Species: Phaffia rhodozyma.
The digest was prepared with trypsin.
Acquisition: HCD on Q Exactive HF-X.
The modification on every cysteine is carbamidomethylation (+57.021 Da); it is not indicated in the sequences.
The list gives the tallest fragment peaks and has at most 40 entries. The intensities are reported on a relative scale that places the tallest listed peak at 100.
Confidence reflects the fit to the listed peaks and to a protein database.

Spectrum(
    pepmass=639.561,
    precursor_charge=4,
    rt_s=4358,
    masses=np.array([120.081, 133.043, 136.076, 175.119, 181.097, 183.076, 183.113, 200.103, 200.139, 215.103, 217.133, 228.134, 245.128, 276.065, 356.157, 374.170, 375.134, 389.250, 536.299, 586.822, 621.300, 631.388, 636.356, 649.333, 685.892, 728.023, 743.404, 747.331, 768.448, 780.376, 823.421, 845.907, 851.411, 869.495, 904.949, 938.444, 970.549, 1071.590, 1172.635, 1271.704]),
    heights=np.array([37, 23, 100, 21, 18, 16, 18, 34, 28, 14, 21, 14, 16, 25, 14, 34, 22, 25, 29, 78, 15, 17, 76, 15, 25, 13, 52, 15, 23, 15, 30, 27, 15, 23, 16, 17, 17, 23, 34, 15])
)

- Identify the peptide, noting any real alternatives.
  AQSSPFEYCDVVTTTTHK[+114.0429]TLR (confidence 99%)

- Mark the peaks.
  175.119 -> y1, 389.250 -> y3, 631.388 -> y4, 768.448 -> y5, 869.495 -> y6, 970.549 -> y7, 1071.590 -> y8, 536.299 -> y8 2+, 1172.635 -> y9, 586.822 -> y9 2+, 1271.704 -> y10, 636.356 -> y10 2+, 685.892 -> y11 2+, 743.404 -> y12 2+, 823.421 -> y13 2+, 904.949 -> y14 2+, 728.023 -> y17 3+, 200.103 -> b2, 374.170 -> b4, 747.331 -> b7, 183.076 -> b2-NH3, 356.157 -> b4-H2O, 215.103 -> int(DV), 217.133 -> int(PF-CO), 245.128 -> int(PF), 276.065 -> int(CD), 375.134 -> int(CDV), 120.081 -> imm F, 133.043 -> imm C(cam), 136.076 -> imm Y

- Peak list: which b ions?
  b2, b4 and b7.

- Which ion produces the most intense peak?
  The ion imm Y accounts for m/z 136.076: the immonium ion of tyrosine.

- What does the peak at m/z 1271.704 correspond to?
  The ion at m/z 1271.704 is y10, corresponding to the last 10 residues (VTTTTHKTLR), charge 1+.